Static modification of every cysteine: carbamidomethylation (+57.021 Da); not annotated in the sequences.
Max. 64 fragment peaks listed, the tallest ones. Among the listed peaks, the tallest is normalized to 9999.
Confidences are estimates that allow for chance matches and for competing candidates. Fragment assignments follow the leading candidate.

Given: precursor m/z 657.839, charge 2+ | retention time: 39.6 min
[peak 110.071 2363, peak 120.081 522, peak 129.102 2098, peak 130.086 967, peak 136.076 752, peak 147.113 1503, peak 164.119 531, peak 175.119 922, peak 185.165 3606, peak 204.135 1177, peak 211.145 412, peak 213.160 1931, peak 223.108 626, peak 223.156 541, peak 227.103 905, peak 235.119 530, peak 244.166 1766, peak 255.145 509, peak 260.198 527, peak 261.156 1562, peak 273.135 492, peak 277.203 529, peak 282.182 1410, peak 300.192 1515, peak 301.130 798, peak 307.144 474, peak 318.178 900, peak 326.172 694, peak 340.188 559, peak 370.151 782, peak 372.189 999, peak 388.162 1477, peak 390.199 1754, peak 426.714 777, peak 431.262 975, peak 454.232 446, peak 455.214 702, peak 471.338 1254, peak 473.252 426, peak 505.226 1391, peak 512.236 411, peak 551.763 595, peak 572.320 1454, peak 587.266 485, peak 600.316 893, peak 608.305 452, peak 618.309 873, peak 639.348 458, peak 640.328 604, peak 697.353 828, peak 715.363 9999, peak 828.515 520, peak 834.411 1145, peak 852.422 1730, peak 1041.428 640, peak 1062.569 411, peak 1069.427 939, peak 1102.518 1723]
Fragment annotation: 147.113 = y(1) +K | 204.135 = y(2) +G | 261.156 = y(3) +G | 390.199 = y(4) +E | 505.226 = y(5) +D | 618.309 = y(6) +L | 715.363 = y(7) +P | 852.422 = y(8) +H | 426.714 = y(8)++ | 1102.518 = y(10) +SY | 551.763 = y(10)++ | 608.305 = y(11)++ +L | 213.160 = b(2) +VL | 300.192 = b(3) +S | 600.316 = b(5) +YH | 129.102 = y(1)-H2O | 130.086 = y(1)-NH3 | 372.189 = y(4)-H2O | 834.411 = y(8)-H2O | 282.182 = b(3)-H2O | 185.165 = a(2) | 572.320 = a(5) | 211.145 = int PL | 235.119 = int HP | 273.135 = int YH-CO | 301.130 = int YH | 326.172 = int PLD | 370.151 = int SYH-H2O | 388.162 = int SYH | 455.214 = int PLDE | 512.236 = int PLDEG | 110.071 = H immonium | 136.076 = Y immonium
Assignment: VLSYHPLDEGGK
Chance of being right: 99%
Other candidates: none found
Molecular formula: C59H91N15O19
Matched intensity: 74%
Cleavages seen: 11 of 11
Protein's organism: Homo sapiens
Precursor neutral mass: 1313.663 Da
Residues whose order the peaks leave open: none

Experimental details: Biological source: Homo sapiens. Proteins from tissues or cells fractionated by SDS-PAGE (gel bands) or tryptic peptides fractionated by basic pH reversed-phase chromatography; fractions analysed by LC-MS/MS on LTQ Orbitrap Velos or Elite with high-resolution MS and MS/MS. Conditions of this sample: clinical group: histologically normal; time: adult; material: frontal cortex; extract: basic reversed-phase peptide fractionation; method: basic reversed-phase fractionation, LTQ Orbitrap Elite; fraction: 09. The experiment used HCD for fragmentation.